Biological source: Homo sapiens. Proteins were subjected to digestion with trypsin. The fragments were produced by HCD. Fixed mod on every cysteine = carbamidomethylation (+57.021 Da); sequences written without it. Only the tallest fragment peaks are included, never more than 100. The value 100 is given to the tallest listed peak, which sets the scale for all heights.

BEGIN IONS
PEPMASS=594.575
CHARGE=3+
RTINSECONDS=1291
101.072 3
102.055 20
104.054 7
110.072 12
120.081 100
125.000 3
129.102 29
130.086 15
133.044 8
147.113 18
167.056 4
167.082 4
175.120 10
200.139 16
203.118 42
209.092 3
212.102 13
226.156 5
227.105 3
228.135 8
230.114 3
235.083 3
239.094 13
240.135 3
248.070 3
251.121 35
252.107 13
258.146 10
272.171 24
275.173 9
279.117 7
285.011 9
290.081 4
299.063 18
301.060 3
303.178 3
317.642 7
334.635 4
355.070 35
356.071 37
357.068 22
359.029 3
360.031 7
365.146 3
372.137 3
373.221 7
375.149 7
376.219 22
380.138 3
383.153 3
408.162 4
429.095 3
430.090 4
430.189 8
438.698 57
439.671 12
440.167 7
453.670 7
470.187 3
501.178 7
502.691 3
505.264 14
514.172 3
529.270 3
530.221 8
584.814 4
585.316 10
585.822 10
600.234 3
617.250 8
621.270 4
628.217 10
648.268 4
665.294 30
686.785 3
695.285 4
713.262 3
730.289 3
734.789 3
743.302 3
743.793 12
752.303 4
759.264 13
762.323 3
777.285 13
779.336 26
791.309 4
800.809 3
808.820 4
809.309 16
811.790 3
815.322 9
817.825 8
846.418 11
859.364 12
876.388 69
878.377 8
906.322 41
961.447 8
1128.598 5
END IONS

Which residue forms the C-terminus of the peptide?
Lysine [K].

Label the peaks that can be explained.
147.113  y1+ +K
275.173  y2+ +Q
376.219  y3+ +T
505.264  y4+ +E
665.294  y5+ +C
779.336  y6+ +N
876.388  y7+ +P
438.698  y7++
695.285  y11++
752.303  y12++ +N
817.825  y13++ +M
279.117  b2+ +FM
530.221  b4+ +NH
617.250  b5+ +S
777.285  b6+ +C
906.322  b7+ +E
453.670  b7++
129.102  y1-H2O+
130.086  y1-NH3+
258.146  y2-NH3+
648.268  y5-NH3+
762.323  y6-NH3+
859.364  y7-NH3+
430.189  y7-NH3++
743.302  y12-H2O++
743.793  y12-NH3++
808.820  y13-H2O++
375.149  b3-H2O+
600.234  b5-NH3+
759.264  b6-H2O+
380.138  b6-H2O++
809.309  b13-H2O++
251.121  a2+
209.092  internal EP-H2O
212.102  internal PN
227.105  internal EP
230.114  internal TQ
248.070  internal SC
290.081  internal CE
372.137  internal PNC
383.153  internal MNH
470.187  internal MNHS
501.178  internal CEPN
514.172  internal HSCE
730.289  internal PNCETQ
101.072  imm Q
102.055  imm E
104.054  imm M
110.072  imm H
120.081  imm F
133.044  imm C(cam)

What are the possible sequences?
FMNHSCEPNCETQK - 0.99

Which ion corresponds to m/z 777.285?
The ion observed at m/z 777.285 is b6+. It represents the first 6 residues (FMNHSC), charge 1+.